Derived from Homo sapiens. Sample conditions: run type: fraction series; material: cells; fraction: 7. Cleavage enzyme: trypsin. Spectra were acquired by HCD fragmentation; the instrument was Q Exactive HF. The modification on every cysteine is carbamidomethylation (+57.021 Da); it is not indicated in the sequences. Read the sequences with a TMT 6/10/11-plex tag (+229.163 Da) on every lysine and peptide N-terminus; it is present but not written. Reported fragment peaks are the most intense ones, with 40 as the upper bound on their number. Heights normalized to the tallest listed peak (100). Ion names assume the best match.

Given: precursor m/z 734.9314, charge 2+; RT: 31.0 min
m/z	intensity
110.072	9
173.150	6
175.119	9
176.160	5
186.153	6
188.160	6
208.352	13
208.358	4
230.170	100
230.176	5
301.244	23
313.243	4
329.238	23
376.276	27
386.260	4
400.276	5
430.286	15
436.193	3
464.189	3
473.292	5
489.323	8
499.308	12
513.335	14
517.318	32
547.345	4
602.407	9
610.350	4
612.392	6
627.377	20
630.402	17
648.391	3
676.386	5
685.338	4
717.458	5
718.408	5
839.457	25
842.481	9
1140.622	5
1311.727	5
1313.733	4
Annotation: 376.276: y(1), 513.335: y(2), 627.377: y(3), 839.457: y(5), 1140.622: y(8), 329.238: b(1), 430.286: b(2), 517.318: b(3), 630.402: b(4), 842.481: b(6), 610.350: y(3)-NH3, 499.308: b(3)-H2O, 612.392: b(4)-H2O, 301.244: a(1), 489.323: a(3), 602.407: a(4), 464.189: internal PDNH, 110.072: H immonium, 230.170: cleaved tag
Top hit: VTSLPDNHK
Conf.: 99%
PTMs: only the fixed ones | Precursor mass error: +2.1 ppm | Share of listed intensity explained: 77% | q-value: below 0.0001 | Protein match: m-AAA protease-interacting protein 1, mitochondrial (MAIP1, Q8WWC4) | Neutral mass: 1467.848 Da | Stretches of unproven order: P5-D6